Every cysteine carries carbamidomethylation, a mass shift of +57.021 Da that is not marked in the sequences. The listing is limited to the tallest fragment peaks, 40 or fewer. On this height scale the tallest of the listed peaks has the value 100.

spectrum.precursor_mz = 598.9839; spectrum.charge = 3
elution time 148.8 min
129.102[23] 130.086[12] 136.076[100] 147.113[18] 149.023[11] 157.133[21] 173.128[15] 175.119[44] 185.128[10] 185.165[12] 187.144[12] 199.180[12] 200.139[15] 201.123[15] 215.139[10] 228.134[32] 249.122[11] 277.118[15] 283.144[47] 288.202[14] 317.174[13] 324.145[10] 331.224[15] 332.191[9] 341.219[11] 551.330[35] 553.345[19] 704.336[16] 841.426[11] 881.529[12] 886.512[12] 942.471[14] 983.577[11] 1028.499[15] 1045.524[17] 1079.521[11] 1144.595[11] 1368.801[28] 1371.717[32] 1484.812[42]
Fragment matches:
| m/z | ion |
|---|---|
| 136.076 | imm. Y |
| 175.119 | y1 |
| 200.139 | internal-LN-CO |
| 228.134 | internal-LN |
| 283.144 | a2 |
| 331.224 | y2 |
| 341.219 | internal-LNL |
| 704.336 | y5 |
| 1028.499 | y8-NH3 |
| 1045.524 | y8 |
| 1144.595 | y9 |
| 1371.717 | y11 |
| 1484.812 | y12 |
Sequences that fit:
* YFLNLVLLDEEDRR, 0.99
Modifications: none | Chemical formula: C81H127N21O25 | Calculated monoisotopic mass: 1793.9312 Da | Matched intensity: 50% | Protein: Putative vacuolar protein sorting 26, vps26 (A0A3Q0KV94) | Residues: 270-283 | Organism: Schistosoma mansoni | Precursor neutral mass: 1793.930 Da | Order taken from the database: Y1-F2, N4-L5, L7-D9, E10-D12

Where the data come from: Sample species: Schistosoma mansoni. Sample details: material: male posterior third (back end); time: adult, 45 days after mouse infection; sex: male. The protease here was trypsin.